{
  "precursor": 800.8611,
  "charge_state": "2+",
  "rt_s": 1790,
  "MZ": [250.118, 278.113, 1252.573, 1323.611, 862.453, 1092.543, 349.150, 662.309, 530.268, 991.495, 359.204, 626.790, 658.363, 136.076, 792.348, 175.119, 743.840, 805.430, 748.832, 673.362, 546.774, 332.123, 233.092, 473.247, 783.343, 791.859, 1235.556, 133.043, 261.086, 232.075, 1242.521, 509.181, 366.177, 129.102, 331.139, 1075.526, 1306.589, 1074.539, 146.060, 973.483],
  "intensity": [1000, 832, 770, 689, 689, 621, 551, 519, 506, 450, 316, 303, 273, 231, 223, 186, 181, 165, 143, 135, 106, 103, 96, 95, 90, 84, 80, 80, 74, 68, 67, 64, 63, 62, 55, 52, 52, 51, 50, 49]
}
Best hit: NYAC(+57.02)TEGFKGNPSR
Probability correct: 0.99
Modified residues: carbamidomethylation on C4; Chemical formula: C67H101N21O23S; Matched intensity: 94%; Backbone bonds with an ion: 12 of 13; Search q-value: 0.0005; Taxon: Dicentrarchus labrax; Observed mass: 1599.708 Da; Peptide ends: one end was not made by the enzyme; Order not shown by the fragments: P12-S13
Matched peaks:
m/z 133.043: Imm-C(cam)
m/z 136.076: Imm-Y
m/z 175.119: y1+
m/z 232.075: int AC(+57.02)
m/z 250.118: a2+
m/z 261.086: b2-NH3+
m/z 278.113: b2+
m/z 331.139: b3-H2O+
m/z 332.123: b3-NH3+
m/z 349.150: b3+
m/z 359.204: y3+
m/z 473.247: y4+
m/z 509.181: b4+
m/z 530.268: y5+
m/z 546.774: y10++
m/z 626.790: y11++
m/z 658.363: y6+
m/z 662.309: y12++
m/z 743.840: y13++
m/z 791.859: precursor-H2O++
m/z 792.348: precursor-NH3++
m/z 805.430: y7+
m/z 862.453: y8+
m/z 973.483: y9-H2O+
m/z 991.495: y9+
m/z 1074.539: y10-H2O+
m/z 1075.526: y10-NH3+
m/z 1092.543: y10+
m/z 1235.556: y11-NH3+
m/z 1242.521: b11+
m/z 1252.573: y11+
m/z 1306.589: y12-NH3+
m/z 1323.611: y12+

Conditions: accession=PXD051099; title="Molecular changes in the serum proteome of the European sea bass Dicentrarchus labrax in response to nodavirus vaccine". Species of origin: Dicentrarchus labrax. The protein sample was treated with trypsin for digestion. Acquisition was done on Orbitrap Exploris 480.